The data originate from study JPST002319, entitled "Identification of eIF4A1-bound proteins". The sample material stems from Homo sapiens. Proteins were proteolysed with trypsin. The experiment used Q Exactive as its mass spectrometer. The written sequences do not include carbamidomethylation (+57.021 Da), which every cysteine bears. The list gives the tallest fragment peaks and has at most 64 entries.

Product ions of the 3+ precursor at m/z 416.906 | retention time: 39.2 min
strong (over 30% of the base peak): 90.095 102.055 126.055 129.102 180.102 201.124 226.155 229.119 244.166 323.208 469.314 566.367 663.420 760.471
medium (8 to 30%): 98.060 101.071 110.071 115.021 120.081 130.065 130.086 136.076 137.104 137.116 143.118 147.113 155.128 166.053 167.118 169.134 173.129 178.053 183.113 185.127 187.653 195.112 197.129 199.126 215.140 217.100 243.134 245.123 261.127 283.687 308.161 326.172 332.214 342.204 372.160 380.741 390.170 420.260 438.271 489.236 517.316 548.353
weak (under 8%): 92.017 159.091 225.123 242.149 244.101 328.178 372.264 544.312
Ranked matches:
- VEIM(ox)PPPPKPK | almost certain
Molecular formula: C58H97N13O15S
Monoisotopic mass: 1247.6948 Da
Explained intensity: 64%
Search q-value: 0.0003
Species: Homo sapiens
Measured neutral mass: 1247.696 Da
Peak annotations: [(147.113, "y1+ +K"), (244.166, "y2+ +P"), (372.264, "y3+ +K"), (469.314, "y4+ +P"), (566.367, "y5+ +P"), (283.687, "y5++"), (663.420, "y6+ +P"), (332.214, "y6++"), (760.471, "y7+ +P"), (380.741, "y7++"), (229.119, "b2+ +VE"), (342.204, "b3+ +I"), (489.236, "b4+ +M(ox)"), (129.102, "y1-H2O+"), (130.086, "y1-NH3+"), (226.155, "y2-H2O+"), (201.124, "a2+"), (167.118, "int(PP-CO)"), (195.112, "int(PP)"), (215.140, "int(EI-CO)"), (225.123, "int(EI-H2O)"), (243.134, "int(EI)"), (261.127, "int(IM(ox))"), (323.208, "int(PPK)"), (372.160, "int(EIM(ox)-H2O)"), (390.170, "int(EIM(ox))"), (420.260, "int(PPPK)"), (517.316, "int(PPPPK)"), (102.055, "Imm-E")]